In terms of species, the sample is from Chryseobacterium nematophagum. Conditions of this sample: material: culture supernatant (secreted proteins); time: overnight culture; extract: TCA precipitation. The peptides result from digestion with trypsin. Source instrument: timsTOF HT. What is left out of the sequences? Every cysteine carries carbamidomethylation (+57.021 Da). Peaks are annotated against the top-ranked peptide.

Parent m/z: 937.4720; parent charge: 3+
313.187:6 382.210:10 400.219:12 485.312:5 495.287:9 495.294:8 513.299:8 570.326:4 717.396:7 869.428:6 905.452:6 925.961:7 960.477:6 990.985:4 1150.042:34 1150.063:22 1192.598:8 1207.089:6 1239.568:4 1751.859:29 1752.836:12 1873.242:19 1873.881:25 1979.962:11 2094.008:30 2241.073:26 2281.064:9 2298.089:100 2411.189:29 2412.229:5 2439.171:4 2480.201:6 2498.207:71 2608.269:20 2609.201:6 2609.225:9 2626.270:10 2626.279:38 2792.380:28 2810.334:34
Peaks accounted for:
m/z 905.452: y8
m/z 1192.598: y11
m/z 1751.859: y16
m/z 925.961: y17(2+)
m/z 1979.962: y18
m/z 2094.008: y19
m/z 2241.073: y20
m/z 2298.089: y21
m/z 2411.189: y22
m/z 2498.207: y23
m/z 2626.270: y24
m/z 313.187: b3
m/z 400.219: b4
m/z 513.299: b5
m/z 570.326: b6
m/z 717.396: b7
m/z 960.477: b9
m/z 2281.064: y21-17
m/z 2480.201: y23-18
m/z 2608.269: y24-18
m/z 2609.225: y24-17
m/z 382.210: b4-18
m/z 495.294: b5-18
m/z 485.312: a5
Leading candidate: ALQSLGFNEVMNNSLTSVKDETDAVK [0.90]
Backbone bonds with an ion: 11 of 25 | Organism: Chryseobacterium nematophagum